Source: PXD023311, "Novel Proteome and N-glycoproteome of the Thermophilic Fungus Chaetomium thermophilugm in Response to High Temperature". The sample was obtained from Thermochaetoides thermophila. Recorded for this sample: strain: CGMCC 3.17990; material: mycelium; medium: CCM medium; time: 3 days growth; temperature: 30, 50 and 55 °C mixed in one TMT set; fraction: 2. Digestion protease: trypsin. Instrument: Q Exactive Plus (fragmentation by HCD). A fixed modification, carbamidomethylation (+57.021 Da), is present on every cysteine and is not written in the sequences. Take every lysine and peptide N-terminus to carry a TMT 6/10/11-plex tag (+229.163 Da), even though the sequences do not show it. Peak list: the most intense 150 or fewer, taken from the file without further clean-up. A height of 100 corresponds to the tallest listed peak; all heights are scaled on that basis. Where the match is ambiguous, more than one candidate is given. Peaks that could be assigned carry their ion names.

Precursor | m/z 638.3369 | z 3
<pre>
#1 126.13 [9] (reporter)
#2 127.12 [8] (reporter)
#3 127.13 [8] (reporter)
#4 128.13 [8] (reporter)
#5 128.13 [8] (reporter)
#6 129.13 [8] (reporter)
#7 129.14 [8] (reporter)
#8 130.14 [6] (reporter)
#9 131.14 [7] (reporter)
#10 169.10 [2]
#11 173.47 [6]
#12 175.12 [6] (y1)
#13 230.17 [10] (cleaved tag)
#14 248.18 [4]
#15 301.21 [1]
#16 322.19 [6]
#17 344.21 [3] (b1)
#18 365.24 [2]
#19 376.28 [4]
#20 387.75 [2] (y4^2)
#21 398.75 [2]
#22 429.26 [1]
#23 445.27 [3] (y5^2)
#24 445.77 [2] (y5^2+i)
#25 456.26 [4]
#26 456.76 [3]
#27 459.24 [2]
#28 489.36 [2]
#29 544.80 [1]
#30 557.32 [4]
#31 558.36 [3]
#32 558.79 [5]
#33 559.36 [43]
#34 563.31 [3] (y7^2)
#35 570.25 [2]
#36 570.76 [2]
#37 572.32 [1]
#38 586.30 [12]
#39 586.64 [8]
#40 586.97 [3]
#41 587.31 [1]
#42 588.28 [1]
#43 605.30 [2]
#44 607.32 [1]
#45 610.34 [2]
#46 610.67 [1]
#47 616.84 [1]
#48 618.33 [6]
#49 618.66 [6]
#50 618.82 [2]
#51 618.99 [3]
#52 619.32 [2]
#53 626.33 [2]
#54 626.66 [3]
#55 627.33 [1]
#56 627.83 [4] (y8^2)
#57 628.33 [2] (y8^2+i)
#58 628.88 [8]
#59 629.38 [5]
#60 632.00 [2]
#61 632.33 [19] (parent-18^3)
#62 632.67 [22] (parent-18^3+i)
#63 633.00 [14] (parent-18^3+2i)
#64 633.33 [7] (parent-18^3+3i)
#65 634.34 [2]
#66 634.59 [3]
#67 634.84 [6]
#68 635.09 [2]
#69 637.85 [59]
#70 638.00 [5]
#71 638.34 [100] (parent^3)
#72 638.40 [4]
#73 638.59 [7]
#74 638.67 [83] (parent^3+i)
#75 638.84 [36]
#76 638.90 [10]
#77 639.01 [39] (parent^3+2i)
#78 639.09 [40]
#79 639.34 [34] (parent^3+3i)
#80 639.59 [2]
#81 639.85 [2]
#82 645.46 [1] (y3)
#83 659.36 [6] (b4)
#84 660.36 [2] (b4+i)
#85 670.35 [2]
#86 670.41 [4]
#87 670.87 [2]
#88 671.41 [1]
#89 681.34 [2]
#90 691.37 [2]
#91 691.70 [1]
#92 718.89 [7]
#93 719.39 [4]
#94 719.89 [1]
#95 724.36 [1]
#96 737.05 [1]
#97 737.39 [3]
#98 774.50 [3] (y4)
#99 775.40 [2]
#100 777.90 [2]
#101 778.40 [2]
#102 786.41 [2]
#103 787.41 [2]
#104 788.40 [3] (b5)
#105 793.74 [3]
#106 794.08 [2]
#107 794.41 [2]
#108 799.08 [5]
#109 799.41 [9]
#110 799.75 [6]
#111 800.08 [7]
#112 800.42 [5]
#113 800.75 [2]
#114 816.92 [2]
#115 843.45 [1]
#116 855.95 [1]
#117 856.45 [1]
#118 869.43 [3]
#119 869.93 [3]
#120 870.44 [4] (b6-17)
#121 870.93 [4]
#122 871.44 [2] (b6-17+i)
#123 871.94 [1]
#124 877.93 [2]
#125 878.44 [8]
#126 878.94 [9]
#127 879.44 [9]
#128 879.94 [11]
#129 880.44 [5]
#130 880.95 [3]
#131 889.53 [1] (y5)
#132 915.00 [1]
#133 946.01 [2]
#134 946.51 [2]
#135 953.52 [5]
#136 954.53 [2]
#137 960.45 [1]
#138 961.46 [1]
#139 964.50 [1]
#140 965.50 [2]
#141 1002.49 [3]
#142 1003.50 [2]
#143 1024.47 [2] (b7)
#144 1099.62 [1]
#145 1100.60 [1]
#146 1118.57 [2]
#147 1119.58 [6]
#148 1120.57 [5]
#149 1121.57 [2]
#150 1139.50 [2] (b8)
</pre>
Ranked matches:
  NLSDEVDDEKLR + a sodium ion in place of a proton (+21.982 Da) (site open) - fairly high, 90%
Protein: Polyadenylate-binding protein (CTHT_0042990, G0SAP2); Protein's organism: Chaetomium thermophilum